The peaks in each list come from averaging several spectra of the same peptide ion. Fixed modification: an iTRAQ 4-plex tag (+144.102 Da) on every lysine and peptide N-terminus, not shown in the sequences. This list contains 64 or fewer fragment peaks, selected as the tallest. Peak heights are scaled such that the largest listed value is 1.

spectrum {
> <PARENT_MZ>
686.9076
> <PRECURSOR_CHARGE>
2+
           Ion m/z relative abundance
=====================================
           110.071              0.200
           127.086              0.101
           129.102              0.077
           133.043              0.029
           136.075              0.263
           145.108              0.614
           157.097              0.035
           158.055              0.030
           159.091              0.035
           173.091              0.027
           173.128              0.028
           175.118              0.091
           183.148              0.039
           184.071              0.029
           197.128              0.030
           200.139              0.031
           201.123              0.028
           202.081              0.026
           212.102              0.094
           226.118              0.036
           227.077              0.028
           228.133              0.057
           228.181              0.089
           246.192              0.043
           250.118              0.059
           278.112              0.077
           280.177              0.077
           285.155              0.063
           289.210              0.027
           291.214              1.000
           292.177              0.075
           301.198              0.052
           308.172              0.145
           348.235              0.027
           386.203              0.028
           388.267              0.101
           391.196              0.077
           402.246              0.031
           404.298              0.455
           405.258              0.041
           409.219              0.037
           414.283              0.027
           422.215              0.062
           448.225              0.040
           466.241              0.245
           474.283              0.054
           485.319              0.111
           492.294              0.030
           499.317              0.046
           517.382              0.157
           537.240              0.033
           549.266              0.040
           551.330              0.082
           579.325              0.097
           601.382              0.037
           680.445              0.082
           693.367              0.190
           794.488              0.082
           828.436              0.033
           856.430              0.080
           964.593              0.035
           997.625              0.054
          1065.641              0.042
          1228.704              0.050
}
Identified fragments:
y1: 291.21
y2: 404.30
y3: 517.38
y4: 680.45
y5: 794.49
y7: 964.59
y8: 1065.64
b1: 308.17
b2: 409.22
b3: 466.24
b4: 579.33
b5: 693.37
b6: 856.43
y7-NH3^2: 474.28
b3-H2O: 448.23
a1: 280.18
a4: 551.33
a6: 828.44
int IN-CO: 200.14
int IN: 228.13
int NY-CO: 250.12
int NY: 278.11
int GIN: 285.16
int TGIN: 386.20
int INY: 391.20
immonium Y: 136.08
intact tag: 145.11
Peptide call: YTGINYLLK (confident, 99%)
Molecular formula: C60[13C]6H105N13[15N]2O16 | Stretches of unproven order: none

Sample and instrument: The sample was taken from Plasmodium falciparum. For these spectra the fragmentation method was HCD.